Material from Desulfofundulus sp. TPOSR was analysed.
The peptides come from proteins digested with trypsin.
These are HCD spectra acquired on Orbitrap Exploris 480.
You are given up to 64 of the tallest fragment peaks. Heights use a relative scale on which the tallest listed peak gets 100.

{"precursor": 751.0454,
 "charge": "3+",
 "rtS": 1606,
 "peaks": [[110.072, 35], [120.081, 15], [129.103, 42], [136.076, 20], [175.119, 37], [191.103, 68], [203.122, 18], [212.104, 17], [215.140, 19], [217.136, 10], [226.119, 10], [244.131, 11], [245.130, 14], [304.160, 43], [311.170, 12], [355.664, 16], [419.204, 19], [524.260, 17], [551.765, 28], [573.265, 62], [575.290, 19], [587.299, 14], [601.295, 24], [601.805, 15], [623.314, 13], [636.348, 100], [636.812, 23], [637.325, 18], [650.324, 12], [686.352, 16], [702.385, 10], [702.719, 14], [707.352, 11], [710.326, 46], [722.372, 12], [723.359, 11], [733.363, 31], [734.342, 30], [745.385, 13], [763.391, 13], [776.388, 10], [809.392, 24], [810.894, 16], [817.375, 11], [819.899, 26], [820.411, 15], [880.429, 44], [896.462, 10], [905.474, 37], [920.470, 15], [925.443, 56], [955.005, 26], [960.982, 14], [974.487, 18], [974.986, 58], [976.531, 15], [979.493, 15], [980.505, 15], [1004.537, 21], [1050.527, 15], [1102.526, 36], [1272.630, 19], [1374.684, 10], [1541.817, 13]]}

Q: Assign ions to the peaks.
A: 175.119 y1 +R; 304.160 y2 +E; 573.265 y5 +PGD; 710.326 y6 +H; 355.664 y6²⁺; 809.392 y7 +V; 880.429 y8 +A; 979.493 y9 +V; 1050.527 y10 +A; 686.352 b6; 817.375 b7 +M; 1102.526 b10 +LGD; 551.765 b10²⁺; 601.295 b11²⁺ +V; 1272.630 b12 +A; 636.812 b12²⁺; 1541.817 b15 +VAV; 974.487 b19²⁺; 110.072 imm. H

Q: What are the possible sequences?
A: TTRPETMLGDVAVAVHPGDER (99%)

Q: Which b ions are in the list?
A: b6, b7, b10, b11, b12, b15 and b19.

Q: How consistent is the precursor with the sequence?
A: Calc. m/z 751.0427, error +3.6 ppm.

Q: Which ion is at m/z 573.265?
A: m/z 573.265 is due to y5, that is, the last 5 residues (PGDER), charge 1+.